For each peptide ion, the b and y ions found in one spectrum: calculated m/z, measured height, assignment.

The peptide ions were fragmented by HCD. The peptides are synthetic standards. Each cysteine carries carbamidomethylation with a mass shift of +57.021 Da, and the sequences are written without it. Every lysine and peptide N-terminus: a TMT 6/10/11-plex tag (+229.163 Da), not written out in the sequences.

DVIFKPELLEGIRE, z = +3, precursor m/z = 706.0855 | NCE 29
- (148.060 | 50) <y1>
- (345.197 | 230) <b1>
- (444.266 | 160) <b2>
- (474.267 | 480) <y4>
- (531.342 | 999) <b5²⁺>
- (557.350 | 130) <b3>
- (603.310 | 70) <y5>
- (644.389 | 450) <b7²⁺>
- (700.931 | 340) <b8²⁺>
- (704.418 | 70) <b4>
- (716.394 | 80) <y6>
- (757.473 | 280) <b9²⁺>
- (780.453 | 230) <y11²⁺>
- (821.995 | 589) <b10²⁺>
- (829.478 | 160) <y7>
- (836.995 | 160) <y12²⁺>
- (850.505 | 260) <b11²⁺>
- (886.530 | 240) <y13²⁺>
- (907.047 | 140) <b12²⁺>
- (1055.573 | 390) <y9>

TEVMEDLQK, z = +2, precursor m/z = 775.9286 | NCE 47
- (331.218 | 400) <b1>
- (376.276 | 250) <y1>
- (460.260 | 999) <b2>
- (504.334 | 100) <y2>
- (559.329 | 310) <b3>
- (617.418 | 80) <y3>
- (690.369 | 120) <b4>
- (732.445 | 20) <y4>
- (819.412 | 70) <b5>
- (861.488 | 20) <y5>
- (934.439 | 220) <b6>
- (992.528 | 10) <y6>
- (1047.523 | 20) <b7>

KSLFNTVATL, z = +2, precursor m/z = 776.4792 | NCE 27
- (233.150 | 70) <y2>
- (304.187 | 20) <y3>
- (524.831 | 50) <b5²⁺>
- (575.355 | 300) <b6²⁺>
- (587.428 | 20) <b1>
- (624.889 | 749) <b7²⁺>
- (660.408 | 999) <b8²⁺>
- (710.932 | 689) <b9²⁺>
- (787.544 | 10) <b3>
- (934.613 | 20) <b4>
- (1048.656 | 10) <b5>
- (1149.703 | 20) <b6>
- (1248.772 | 30) <b7>
- (1319.809 | 30) <b8>